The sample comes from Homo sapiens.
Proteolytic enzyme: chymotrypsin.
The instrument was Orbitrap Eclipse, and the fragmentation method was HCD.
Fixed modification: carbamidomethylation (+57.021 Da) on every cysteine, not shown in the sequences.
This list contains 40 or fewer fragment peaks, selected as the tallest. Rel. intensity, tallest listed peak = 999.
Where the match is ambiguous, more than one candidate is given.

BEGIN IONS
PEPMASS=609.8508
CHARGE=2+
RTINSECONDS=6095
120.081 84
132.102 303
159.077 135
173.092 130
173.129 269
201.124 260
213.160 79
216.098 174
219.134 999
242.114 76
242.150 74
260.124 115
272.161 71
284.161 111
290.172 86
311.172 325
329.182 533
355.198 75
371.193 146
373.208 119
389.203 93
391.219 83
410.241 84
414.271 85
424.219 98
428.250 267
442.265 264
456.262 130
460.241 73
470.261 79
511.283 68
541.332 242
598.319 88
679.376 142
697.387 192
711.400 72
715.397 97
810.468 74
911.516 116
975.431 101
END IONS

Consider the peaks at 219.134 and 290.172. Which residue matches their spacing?
The spacing comes out at 71.038. That corresponds to alanine (A), residue mass 71.037.

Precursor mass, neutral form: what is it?
The value is 1217.687 Da, the product of (m/z − 1.00728) and 2.

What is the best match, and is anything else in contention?
ISQIVSSITASL
Assignment confidence: 99%
Other contenders: none in contention

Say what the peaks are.
mz,ion
132.102,y_1
159.077,int(AS)
173.092,int(TA)
173.129,a_2
201.124,b_2
213.160,int(IV)
216.098,int(SQ)
219.134,y_2
242.114,int(TAS-H2O)
242.150,int(QI)
260.124,int(TAS)
272.161,y_3-H2O
290.172,y_3
311.172,b_3-H2O
329.182,b_3
373.208,y_4-H2O
389.203,int(SSIT)
391.219,y_4
414.271,a_4
428.250,int(SQIV)
442.265,b_4
541.332,b_5
697.387,b_7-H2O
715.397,b_7
810.468,b_8-H2O
911.516,b_9-H2O

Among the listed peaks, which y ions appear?
y1, y2, y3 and y4.